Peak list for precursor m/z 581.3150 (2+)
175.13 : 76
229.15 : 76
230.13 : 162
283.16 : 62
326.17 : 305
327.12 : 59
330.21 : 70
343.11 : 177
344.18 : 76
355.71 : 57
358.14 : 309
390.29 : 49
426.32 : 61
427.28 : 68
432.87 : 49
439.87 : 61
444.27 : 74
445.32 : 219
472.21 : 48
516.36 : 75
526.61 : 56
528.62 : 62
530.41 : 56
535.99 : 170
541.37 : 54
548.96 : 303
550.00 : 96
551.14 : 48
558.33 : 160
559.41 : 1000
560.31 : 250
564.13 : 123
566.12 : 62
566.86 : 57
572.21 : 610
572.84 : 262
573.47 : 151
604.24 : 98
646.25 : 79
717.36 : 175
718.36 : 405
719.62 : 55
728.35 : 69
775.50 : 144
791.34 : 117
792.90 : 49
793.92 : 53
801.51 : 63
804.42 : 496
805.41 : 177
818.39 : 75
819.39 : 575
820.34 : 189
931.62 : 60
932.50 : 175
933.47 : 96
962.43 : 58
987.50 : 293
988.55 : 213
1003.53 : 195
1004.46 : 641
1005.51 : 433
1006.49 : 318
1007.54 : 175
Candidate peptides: {"[+229.1629]-QSLC[+57.0215]TPAR": 0.99}
Chemical formula: C45[13C]4H85N14[15N]O15S
Intensity explained: 44%
Backbone bonds with an ion: 6 of 7
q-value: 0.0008
Organism: Homo sapiens
Observed mass: 1160.615 Da
Peaks accounted for: {"y1": 175.13, "y2-NH3": 229.15, "y3-NH3": 326.17, "a1": 330.21, "y3": 343.11, "b1": 358.14, "y4-H2O": 426.32, "y4": 444.27, "b2": 445.32, "a3": 530.41, "b3-NH3": 541.37, "b3": 558.33, "precursor-H2O^2+": 572.21, "y5": 604.24, "y6": 717.36, "b4": 718.36, "b5-H2O": 801.51, "y7": 804.42, "y7 isotope": 805.41, "b5": 819.39, "b5 isotope": 820.34, "b7": 987.50, "b7 isotope": 988.55}

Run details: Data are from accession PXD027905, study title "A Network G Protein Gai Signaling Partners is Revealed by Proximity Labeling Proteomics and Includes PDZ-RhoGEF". Taxonomy: Homo sapiens. Digestion: trypsin. Which instrument and fragmentation? Orbitrap Fusion and CID. Fragment masses are of low resolution, good to about 0.5 m/z.